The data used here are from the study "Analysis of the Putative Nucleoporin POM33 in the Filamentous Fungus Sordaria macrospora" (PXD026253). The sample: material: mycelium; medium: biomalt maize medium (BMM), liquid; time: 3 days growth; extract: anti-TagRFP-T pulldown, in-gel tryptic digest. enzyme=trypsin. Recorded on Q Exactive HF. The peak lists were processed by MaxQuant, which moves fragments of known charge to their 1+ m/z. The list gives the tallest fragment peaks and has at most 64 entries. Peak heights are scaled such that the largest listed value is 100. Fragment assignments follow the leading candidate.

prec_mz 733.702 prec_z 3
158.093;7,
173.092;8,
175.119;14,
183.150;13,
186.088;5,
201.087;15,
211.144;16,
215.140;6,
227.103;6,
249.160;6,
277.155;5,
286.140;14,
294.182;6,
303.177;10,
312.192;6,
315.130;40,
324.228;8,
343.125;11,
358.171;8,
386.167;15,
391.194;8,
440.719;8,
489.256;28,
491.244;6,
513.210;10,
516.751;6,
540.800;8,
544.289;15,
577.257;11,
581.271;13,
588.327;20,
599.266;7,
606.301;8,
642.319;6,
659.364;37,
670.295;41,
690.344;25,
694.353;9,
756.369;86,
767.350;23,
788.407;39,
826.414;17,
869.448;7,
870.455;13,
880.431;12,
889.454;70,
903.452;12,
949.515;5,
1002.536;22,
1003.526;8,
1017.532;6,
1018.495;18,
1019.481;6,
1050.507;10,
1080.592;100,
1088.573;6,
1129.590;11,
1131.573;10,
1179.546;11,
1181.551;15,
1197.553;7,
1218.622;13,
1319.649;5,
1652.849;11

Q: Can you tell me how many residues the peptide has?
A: Peptide length = 20 residues.

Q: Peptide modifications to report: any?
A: Yes. Mods: oxidation on M2.

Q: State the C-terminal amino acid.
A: Arginine (R)

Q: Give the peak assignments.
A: 158.093 y1-NH3 | 175.119 y1 | 227.103 b4-H2O²⁺ | 294.182 int(PLT-H2O) | 303.177 y2 | 312.192 int(PLT) | 440.719 b9²⁺ | 489.256 y3 | 491.244 b10²⁺ | 588.327 y4 | 599.266 b6 | 606.301 b7-CH4SO | 659.364 y5 | 670.295 b7 | 767.350 b8 | 788.407 y6 | 880.431 b9 | 889.454 y7 | 1002.536 y8 | 1050.507 y19²⁺ | 1131.573 y9 | 1179.546 b12-H2O | 1197.553 b12 | 1218.622 y10 | 1319.649 y11

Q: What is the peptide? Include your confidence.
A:
  VM[+15.9949]HSGAAPLTSELTEAVWQR [99%]

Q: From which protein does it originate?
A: Phenylacetyl-CoA ligase (SMACR_04571, A0A8S9A748), residues 312 to 331.

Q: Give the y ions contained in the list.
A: y1, y2, y3, y4, y5, y6, y7, y8, y9, y10, y11 and y19.

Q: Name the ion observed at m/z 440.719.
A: Ion: b9²⁺. m/z: 440.719. Corresponds to the first 9 residues (VMHSGAAPL), charge 2+.

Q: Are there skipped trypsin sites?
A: Missed cleavages: none.